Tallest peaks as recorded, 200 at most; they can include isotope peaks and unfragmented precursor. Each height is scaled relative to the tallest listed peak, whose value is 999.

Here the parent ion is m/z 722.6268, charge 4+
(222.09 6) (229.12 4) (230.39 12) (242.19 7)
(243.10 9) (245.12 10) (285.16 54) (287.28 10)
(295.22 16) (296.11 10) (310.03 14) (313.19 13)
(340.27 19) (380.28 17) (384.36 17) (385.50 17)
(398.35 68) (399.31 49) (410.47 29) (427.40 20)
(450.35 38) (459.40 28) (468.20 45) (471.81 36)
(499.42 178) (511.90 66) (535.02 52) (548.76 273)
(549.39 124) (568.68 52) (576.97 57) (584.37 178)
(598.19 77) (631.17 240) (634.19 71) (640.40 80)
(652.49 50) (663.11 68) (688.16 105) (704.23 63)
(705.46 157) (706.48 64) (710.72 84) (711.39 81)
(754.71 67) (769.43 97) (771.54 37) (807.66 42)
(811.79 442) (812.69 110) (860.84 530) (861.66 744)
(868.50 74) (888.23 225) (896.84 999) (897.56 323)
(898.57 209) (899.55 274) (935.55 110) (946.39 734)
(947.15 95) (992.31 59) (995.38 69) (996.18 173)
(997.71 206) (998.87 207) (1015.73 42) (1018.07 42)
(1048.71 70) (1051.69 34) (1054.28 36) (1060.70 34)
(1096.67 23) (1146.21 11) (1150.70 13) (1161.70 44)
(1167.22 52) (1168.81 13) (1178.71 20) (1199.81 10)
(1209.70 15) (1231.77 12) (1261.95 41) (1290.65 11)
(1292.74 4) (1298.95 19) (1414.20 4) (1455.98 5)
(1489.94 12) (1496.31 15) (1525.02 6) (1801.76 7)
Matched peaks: y11++ (640.40) | y13++ (754.71) | y14++ (811.79) | y15++ (860.84) | y16++ (896.84) | y16+++ (598.19) | y17++ (946.39) | y17+++ (631.17) | b7 (769.43) | b9 (997.71) | b9++ (499.42) | b10 (1096.67) | b10++ (548.76) | b11++ (584.37) | y10-NH3 (1161.70)
Candidate: IQEVEGLEVVAVNDLTDDDMLAHLLK[Label:13C(6)15N(2)]
Probability correct: 90%
Other possibilities: none in contention
Modified residues: a heavy SILAC label on K26 | Chemical formula: C119[13C]6H207N29[15N]2O44S | Theoretical neutral mass: 2886.4776 Da | Error: +0.2 ppm | Matched intensity: 46% | Measured neutral mass: 2886.478 Da

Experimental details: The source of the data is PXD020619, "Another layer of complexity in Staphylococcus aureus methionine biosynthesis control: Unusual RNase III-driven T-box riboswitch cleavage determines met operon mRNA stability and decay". Organism: Staphylococcus aureus subsp. aureus str. Newman. Recorded for this sample: strain: Newman; material: cells; medium: chemically defined medium without methionine; treatment: methionine addition after methionine deprivation; dose: 10 mM methionine. Peptides were produced with trypsin as the protease. Fragment m/z values are accurate only to about 0.5.